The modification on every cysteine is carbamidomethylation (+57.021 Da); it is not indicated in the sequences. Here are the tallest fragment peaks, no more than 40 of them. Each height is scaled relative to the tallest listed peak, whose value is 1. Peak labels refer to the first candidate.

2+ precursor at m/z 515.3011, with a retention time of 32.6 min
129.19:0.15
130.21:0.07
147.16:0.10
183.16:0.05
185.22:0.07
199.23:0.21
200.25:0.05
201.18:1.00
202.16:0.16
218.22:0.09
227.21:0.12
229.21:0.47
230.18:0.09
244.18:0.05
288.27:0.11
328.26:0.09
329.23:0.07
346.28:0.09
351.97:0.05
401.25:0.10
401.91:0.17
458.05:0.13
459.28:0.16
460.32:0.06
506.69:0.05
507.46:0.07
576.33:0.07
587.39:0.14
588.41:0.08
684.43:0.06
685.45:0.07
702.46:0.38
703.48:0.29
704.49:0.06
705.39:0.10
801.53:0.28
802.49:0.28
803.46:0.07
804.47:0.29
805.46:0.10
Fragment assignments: 129.19 y1-H2O, 147.16 y1, 201.18 a2, 218.22 y2, 229.21 b2, 328.26 b3, 346.28 y3, 351.97 y6^2+, 401.25 y7^2+, 458.05 y8^2+, 459.28 y4, 460.32 y4 isotope, 587.39 y5, 685.45 y6-NH3, 702.46 y6, 801.53 y7
Putative peptide: DLVDKLQAK [confident]
PTMs: none
Molecular formula: C45H80N12O15
Monoisotopic mass: 1028.5866 Da
Precursor mass error: +1.0 ppm
Share of listed intensity explained: 55%
Cleavages seen: 8 of 8
Peptide ends: one end was not made by the enzyme
Residues the ladder does not order: none

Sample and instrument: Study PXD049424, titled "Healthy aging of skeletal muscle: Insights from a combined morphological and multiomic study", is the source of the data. Source species: Homo sapiens. The peptides come from proteins digested with trypsin. Instrument used: Orbitrap Fusion Lumos. Fragmentation used: HCD. Fragment masses are of low resolution, good to about 0.5 m/z.